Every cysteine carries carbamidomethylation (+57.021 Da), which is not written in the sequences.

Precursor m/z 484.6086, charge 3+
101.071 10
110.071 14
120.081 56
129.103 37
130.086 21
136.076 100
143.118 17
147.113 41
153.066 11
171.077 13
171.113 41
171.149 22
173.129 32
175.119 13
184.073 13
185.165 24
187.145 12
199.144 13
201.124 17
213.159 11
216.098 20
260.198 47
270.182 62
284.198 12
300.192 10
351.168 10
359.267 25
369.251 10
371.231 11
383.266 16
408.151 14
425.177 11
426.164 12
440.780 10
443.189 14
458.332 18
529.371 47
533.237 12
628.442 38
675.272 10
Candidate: QSGSTYSLVAVVLK (confidence 99%)
Modifications: none
Molecular formula: C65H110N16O21
Theoretical neutral mass: 1450.8031 Da
Explained intensity: 77%
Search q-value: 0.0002
Organism: Neurospora crassa
Precursor neutral mass: 1450.804 Da
Ions assigned: a1 101.071, y1-H2O 129.103, y1-NH3 130.086, immonium Y 136.076, internal VA-CO 143.118, y1 147.113, internal VA 171.113, internal VV-CO 171.149, internal SL-CO 173.129, internal LV-CO 185.165, internal VV 199.144, internal SL 201.124, internal LV 213.159, b2 216.098, y2 260.198, internal VAV 270.182, internal LVA 284.198, internal SLV 300.192, y3 359.267, internal VAVV 369.251, internal SLVA 371.231, internal LVAV 383.266, b5-H2O 443.189, y4 458.332, y5 529.371, y6 628.442

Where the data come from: Derived from Neurospora crassa. Sample details: strain: FGSC 2489; genotype: wild type; medium: Vogel's salts, pre-grown on 2% sucrose; treatment: D-galacturonic acid + L-rhamnose; dose: 1 mM each; time: 2 minute. Proteins were proteolysed with trypsin. Instrument: Q Exactive.